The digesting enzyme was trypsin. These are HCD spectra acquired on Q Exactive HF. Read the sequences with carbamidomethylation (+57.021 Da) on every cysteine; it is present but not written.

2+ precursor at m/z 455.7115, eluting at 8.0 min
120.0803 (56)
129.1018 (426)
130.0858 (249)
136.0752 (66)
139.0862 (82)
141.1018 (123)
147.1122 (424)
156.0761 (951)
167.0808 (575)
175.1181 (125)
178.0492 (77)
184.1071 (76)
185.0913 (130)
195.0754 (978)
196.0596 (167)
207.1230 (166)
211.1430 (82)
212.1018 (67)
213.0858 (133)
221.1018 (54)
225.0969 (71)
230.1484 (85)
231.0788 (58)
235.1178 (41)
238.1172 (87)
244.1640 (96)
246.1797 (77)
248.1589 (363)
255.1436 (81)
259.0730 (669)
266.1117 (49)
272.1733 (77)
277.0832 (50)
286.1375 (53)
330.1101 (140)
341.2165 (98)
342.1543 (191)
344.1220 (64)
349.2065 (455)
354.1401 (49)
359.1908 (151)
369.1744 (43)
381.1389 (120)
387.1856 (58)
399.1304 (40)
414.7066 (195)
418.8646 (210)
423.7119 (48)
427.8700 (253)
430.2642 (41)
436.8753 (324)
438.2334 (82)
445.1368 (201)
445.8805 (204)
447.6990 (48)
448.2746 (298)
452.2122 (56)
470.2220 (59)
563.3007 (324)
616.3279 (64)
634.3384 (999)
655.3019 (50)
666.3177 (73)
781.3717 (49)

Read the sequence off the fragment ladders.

From precursor m/z 455.7115 and charge 2+, the neutral mass comes to 909.408 Da.

The y-ion series, read from the C-terminus, with a start of 19.018 (water plus a proton):
y1 147.1122: +128.0944 = K
y2 248.1589: +101.0467 = T
y3 349.2065: +101.0476 = T
y4 448.2746: +99.0681 = V
y5 563.3007: +115.0261 = D
y6 634.3384: +71.0377 = A
y7 781.3717: +147.0333 = M(+15.99)
Last y ion to whole peptide (MH+): 129.04 = E

So the match is EM(+15.99)ADVTTK, and its mass works out to 909.411 Da.

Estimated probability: 0.99
Interpreted peaks: 129.10 y(1)-H2O+ | 130.09 y(1)-NH3+ | 147.11 y(1)+ | 213.09 b(2)-CH4SO+ | 230.15 y(2)-H2O+ | 248.16 y(2)+ | 259.07 b(2)-H2O+ | 277.08 b(2)+ | 286.14 ADV internal | 330.11 b(3)-H2O+ | 349.21 y(3)+ | 387.19 ADVT internal | 423.71 parent-CH4SO++ | 430.26 y(4)-H2O+ | 445.14 b(4)-H2O+ | 448.27 y(4)+ | 563.30 y(5)+ | 616.33 y(6)-H2O+ | 634.34 y(6)+ | 781.37 y(7)+